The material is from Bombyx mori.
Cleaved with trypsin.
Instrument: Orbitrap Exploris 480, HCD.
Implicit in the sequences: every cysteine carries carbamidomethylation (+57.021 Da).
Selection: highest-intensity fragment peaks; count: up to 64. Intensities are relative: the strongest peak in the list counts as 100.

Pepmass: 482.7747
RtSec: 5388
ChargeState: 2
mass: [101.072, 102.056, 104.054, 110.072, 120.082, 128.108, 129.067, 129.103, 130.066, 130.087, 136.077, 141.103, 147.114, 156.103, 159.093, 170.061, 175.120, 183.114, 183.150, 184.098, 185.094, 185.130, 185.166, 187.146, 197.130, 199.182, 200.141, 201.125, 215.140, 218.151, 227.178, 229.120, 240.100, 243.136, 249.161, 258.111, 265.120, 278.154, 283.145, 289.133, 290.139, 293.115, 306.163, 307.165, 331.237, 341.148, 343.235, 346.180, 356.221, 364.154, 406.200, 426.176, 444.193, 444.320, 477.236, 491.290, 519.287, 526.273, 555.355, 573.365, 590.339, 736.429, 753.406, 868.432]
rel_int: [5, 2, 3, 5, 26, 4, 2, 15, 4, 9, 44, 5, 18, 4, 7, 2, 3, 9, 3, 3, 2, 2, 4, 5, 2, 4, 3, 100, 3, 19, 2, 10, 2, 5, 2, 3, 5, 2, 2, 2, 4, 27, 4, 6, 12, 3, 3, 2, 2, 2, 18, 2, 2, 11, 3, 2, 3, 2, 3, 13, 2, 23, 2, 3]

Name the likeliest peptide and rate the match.
DLYEIIAK
Assignment confidence: confident
Could also be: none close

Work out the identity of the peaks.
y1 at 147.114, y2 at 218.151, y3 at 331.237, y4 at 444.320, y5 at 573.365, y6 at 736.429, b2 at 229.120, y1-H2O at 129.103, y1-NH3 at 130.087, y2-H2O at 200.141, y5-H2O at 555.355, a2 at 201.125, internal IA at 185.130, internal II-CO at 199.182, internal EI-CO at 215.140, internal II at 227.178, internal EI at 243.136, internal YE-CO at 265.120, internal YE at 293.115, internal EII at 356.221, internal LYE at 406.200, internal LYEI at 519.287, immonium E at 102.056, immonium Y at 136.077

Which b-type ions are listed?
b2.

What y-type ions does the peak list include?
y1, y2, y3, y4, y5 and y6.

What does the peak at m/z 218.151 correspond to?
The peak at m/z 218.151 is y2: the last 2 residues (AK), charge 1+.

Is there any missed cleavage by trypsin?
No.